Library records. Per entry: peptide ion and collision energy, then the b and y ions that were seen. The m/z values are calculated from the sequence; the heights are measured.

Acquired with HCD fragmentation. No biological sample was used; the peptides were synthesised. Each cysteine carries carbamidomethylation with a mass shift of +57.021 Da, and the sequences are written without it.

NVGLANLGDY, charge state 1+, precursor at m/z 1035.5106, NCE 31
mz = 182.081; int = 70; ann = y(1)
mz = 214.119; int = 969; ann = b(2)
mz = 271.140; int = 999; ann = b(3)
mz = 297.108; int = 110; ann = y(2)
mz = 354.130; int = 110; ann = y(3)
mz = 384.224; int = 579; ann = b(4)
mz = 455.261; int = 490; ann = b(5)
mz = 467.214; int = 350; ann = y(4)
mz = 569.304; int = 320; ann = b(6)
mz = 581.257; int = 260; ann = y(5)
mz = 652.294; int = 140; ann = y(6)
mz = 682.388; int = 659; ann = b(7)

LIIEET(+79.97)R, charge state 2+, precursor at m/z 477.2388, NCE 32
mz = 175.119; int = 170; ann = y(1)
mz = 227.175; int = 549; ann = b(2)
mz = 340.259; int = 20; ann = b(3)
mz = 356.133; int = 20; ann = y(2)
mz = 364.155; int = 30; ann = y(5)++
mz = 485.176; int = 60; ann = y(3)
mz = 614.218; int = 180; ann = y(4)
mz = 727.302; int = 999; ann = y(5)
mz = 840.386; int = 130; ann = y(6)

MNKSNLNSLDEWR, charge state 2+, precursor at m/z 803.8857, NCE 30
mz = 175.119; int = 163; ann = y(1)
mz = 246.091; int = 186; ann = b(2)
mz = 361.198; int = 349; ann = y(2)
mz = 374.186; int = 116; ann = b(3)
mz = 461.218; int = 186; ann = b(4)
mz = 490.241; int = 325; ann = y(3)
mz = 575.261; int = 93; ann = b(5)
mz = 605.268; int = 139; ann = y(4)
mz = 681.344; int = 674; ann = y(11)++
mz = 688.345; int = 139; ann = b(6)
mz = 718.352; int = 139; ann = y(5)
mz = 738.365; int = 256; ann = y(12)++
mz = 802.388; int = 23; ann = b(7)
mz = 805.384; int = 325; ann = y(6)
mz = 919.427; int = 627; ann = y(7)
mz = 1002.504; int = 23; ann = b(9)
mz = 1032.511; int = 302; ann = y(8)
mz = 1117.531; int = 93; ann = b(10)
mz = 1146.554; int = 511; ann = y(9)
mz = 1233.586; int = 999; ann = y(10)
mz = 1246.573; int = 46; ann = b(11)
mz = 1361.681; int = 139; ann = y(11)

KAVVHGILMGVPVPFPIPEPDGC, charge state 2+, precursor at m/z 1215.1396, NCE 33
mz = 179.048; int = 30; ann = y(1)
mz = 236.070; int = 70; ann = y(2)
mz = 351.097; int = 50; ann = y(3)
mz = 398.276; int = 10; ann = b(4)
mz = 448.150; int = 999; ann = y(4)
mz = 535.335; int = 60; ann = b(5)
mz = 553.331; int = 20; ann = b(11)++
mz = 577.192; int = 30; ann = y(5)
mz = 592.357; int = 30; ann = b(6)
mz = 601.858; int = 20; ann = b(12)++
mz = 651.392; int = 50; ann = b(13)++
mz = 674.245; int = 729; ann = y(6)
mz = 705.441; int = 100; ann = b(7)
mz = 787.329; int = 20; ann = y(7)
mz = 818.525; int = 100; ann = b(8)
mz = 878.521; int = 10; ann = b(17)++
mz = 884.382; int = 110; ann = y(8)
mz = 949.565; int = 120; ann = b(9)
mz = 1006.587; int = 110; ann = b(10)
mz = 1031.450; int = 20; ann = y(9)
mz = 1105.655; int = 490; ann = b(11)
mz = 1128.503; int = 80; ann = y(10)
mz = 1202.708; int = 50; ann = b(12)
mz = 1301.776; int = 200; ann = b(13)
mz = 1324.624; int = 40; ann = y(12)
mz = 1545.897; int = 80; ann = b(15)
mz = 1642.950; int = 10; ann = b(16)
mz = 1756.034; int = 100; ann = b(17)